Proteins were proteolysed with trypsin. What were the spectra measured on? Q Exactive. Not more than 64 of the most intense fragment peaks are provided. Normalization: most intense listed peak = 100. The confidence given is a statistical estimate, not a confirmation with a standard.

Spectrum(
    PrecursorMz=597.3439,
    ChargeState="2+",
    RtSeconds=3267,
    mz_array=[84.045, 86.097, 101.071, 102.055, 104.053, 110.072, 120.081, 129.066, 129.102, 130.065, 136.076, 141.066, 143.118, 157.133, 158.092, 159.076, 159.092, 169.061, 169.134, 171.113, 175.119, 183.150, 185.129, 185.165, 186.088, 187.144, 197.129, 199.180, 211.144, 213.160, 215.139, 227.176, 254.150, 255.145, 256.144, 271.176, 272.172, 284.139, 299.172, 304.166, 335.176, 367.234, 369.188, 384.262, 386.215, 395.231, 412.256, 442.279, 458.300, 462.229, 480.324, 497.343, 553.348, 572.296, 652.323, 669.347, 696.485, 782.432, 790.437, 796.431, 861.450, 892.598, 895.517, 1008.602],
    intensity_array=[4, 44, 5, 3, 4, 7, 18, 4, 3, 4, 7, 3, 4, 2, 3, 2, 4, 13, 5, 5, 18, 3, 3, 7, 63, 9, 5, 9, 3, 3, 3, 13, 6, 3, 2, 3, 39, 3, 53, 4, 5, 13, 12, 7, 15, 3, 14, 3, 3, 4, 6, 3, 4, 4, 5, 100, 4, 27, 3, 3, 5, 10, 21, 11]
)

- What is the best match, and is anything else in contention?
  GQLLLPWPNR
Chance of being right: 98%

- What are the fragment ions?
  669.347,y5
186.088,b2
299.172,b3
86.097,L/I immonium
782.432,y6
895.517,y7
175.119,y1
386.215,y3
412.256,b4
227.176,int LL
169.061,b2-NH3
369.188,y3-NH3
1008.602,y8
199.180,int LL-CO
384.262,a4
101.071,Q immonium
652.323,y5-NH3
335.176,y5²⁺
572.296,y4
159.092,W immonium
84.045,Q-NH3 immonium
395.231,b4-NH3
158.092,a2
284.139,int PW
183.150,int LP-CO
211.144,int LP
271.176,a3
256.144,int PW-CO

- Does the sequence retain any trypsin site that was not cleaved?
  No missed cleavages.

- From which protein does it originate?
  Aldose-1-epimerase (FRAAL2426, Q0RN20), residues 54 to 63.

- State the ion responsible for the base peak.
  Peak at m/z 669.347, assigned y5: the last 5 residues (PWPNR), charge 1+.